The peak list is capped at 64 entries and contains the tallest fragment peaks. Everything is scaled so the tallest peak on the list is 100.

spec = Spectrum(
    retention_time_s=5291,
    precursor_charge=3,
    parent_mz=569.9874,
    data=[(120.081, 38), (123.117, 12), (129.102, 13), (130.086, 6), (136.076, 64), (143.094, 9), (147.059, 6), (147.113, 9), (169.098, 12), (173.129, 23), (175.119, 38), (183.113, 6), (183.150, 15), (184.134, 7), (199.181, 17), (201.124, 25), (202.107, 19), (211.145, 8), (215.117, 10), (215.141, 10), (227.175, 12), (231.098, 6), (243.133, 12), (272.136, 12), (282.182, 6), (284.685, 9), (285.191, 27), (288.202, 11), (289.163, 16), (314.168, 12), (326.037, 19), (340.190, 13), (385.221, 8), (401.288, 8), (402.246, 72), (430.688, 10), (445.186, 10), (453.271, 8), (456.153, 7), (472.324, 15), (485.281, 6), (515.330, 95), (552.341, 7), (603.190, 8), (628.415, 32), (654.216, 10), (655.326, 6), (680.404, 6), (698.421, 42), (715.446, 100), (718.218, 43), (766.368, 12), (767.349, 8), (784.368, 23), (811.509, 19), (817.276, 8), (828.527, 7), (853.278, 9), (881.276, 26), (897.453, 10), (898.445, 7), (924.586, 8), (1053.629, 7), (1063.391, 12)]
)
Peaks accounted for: [(175.12, "y1"), (288.20, "y2"), (401.29, "y3"), (472.32, "y4"), (285.19, "y5 2+"), (698.42, "y6"), (811.51, "y7"), (924.59, "y8"), (1053.63, "y9"), (445.19, "b4"), (655.33, "b6"), (784.37, "b7"), (897.45, "b8"), (680.40, "y6-H2O"), (766.37, "b7-H2O"), (767.35, "b7-NH3"), (282.18, "int(PAI)"), (340.19, "int(PIE)"), (453.27, "int(PIEL)")]
Potential peptides: {"VNGC[Propionamide]PIELLEPAILR": "70%"}
Observed mass: 1706.940 Da

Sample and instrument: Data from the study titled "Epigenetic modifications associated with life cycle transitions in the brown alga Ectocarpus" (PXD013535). Organism: Ectocarpus siliculosus. The enzyme used for digestion was trypsin. Instrument used: Q Exactive HF-X. Fragmentation used: HCD.